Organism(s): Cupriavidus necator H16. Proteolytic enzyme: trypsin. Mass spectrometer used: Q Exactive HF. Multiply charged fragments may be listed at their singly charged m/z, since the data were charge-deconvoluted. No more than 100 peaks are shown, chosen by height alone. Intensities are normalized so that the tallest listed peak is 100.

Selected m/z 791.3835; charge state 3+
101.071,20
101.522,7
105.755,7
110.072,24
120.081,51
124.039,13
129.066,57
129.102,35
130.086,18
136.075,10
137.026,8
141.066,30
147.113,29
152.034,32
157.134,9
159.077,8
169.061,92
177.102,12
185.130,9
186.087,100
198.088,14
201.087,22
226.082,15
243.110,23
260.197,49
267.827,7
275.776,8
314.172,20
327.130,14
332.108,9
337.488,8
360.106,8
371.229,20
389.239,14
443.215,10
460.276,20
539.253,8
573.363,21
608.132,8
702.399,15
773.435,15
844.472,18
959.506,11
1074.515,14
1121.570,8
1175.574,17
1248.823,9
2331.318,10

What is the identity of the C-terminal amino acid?
K (lysine).

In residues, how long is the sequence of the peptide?
23 amino acid residues.

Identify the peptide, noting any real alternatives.
GQGTGVDHLGFQTDDAAELAELK
Probability correct: 99%

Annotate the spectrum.
147.113: y1
260.197: y2
389.239: y3
460.276: y4
573.363: y5
702.399: y6
773.435: y7
844.472: y8
959.506: y9
1074.515: y10
1175.574: y11
186.087: b2
243.110: b3
129.102: y1-H2O
130.086: y1-NH3
371.229: y3-H2O
169.061: b2-NH3
226.082: b3-NH3
327.130: b4-NH3
141.066: internal-GT-H2O
157.134: internal-LA-CO
159.077: internal-GT
185.130: internal-LA
201.087: internal-AE
314.172: internal-AEL
332.108: internal-TDD
443.215: internal-ELAE
101.071: immonium Q
110.072: immonium H
120.081: immonium F

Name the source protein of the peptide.
Glyoxalase/bleomycin resistance/dioxygenase family protein (H16_A2179, Q0K9P5), residues 53 to 75.